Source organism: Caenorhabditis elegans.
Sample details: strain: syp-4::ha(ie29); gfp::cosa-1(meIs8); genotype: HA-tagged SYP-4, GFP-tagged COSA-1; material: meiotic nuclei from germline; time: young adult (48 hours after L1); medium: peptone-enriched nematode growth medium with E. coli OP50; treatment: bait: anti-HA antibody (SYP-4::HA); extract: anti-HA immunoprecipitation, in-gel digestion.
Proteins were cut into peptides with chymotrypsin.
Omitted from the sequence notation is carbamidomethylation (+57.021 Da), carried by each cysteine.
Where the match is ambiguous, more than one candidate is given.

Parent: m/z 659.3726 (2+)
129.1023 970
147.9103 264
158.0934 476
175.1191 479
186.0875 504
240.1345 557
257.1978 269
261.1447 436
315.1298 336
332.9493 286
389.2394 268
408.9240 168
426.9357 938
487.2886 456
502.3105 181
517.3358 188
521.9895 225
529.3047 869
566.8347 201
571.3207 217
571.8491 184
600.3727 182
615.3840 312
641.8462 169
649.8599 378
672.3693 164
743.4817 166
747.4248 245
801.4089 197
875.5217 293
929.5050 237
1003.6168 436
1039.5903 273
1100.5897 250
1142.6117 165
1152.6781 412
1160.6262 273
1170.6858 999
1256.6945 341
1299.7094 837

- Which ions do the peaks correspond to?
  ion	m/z
a2	158.0934
b2	186.0875
int(KK)	257.1978
y2	261.1447
b3	315.1298
y3	389.2394
int(EKKT)	487.2886
y8²⁺	502.3105
y4	517.3358
b9²⁺	529.3047
y9²⁺	566.8347
b5	571.3207
b6	672.3693
y6	747.4248
b7	801.4089
y7	875.5217
b8	929.5050
y8	1003.6168
b9-H2O	1039.5903
b10-H2O	1152.6781
b10	1170.6858

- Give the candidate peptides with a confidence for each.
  {"NAEKKTEKKIE": 0.99}

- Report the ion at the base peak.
  Assignment for m/z 1170.6858: b10, i.e. the first 10 residues (NAEKKTEKKI), charge 1+.

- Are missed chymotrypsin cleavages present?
  Missed cleavages: none.